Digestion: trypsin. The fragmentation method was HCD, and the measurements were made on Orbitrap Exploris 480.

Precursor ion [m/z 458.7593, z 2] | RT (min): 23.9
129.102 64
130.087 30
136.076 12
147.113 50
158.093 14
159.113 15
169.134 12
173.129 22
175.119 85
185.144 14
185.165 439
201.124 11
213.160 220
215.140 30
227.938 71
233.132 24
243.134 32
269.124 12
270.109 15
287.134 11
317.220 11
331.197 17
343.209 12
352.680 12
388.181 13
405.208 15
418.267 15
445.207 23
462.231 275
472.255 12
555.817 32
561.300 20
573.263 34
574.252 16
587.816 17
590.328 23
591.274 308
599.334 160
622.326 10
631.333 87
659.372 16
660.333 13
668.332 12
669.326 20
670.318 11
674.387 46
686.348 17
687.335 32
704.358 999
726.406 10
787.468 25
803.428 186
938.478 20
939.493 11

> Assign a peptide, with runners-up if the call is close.
IVLEGTER, confident, 99%

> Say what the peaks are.
158.093 -> y1-NH3, 175.119 -> y1, 185.165 -> a2, 213.160 -> b2, 215.140 -> internal-LE-CO, 243.134 -> internal-LE, 287.134 -> y2-NH3, 352.680 -> y6++, 388.181 -> y3-NH3, 405.208 -> y3, 445.207 -> y4-NH3, 462.231 -> y4, 573.263 -> y5-H2O, 574.252 -> y5-NH3, 591.274 -> y5, 686.348 -> y6-H2O, 687.335 -> y6-NH3, 704.358 -> y6, 803.428 -> y7

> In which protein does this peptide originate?
Guanine nucleotide exchange factor C9orf72 homolog (C9orf72, Q6DFW0, Mus musculus), residues 157 to 164 (shared; other genes: 2).

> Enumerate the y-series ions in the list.
y1, y3, y4, y5, y6 and y7.

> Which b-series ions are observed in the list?
b2.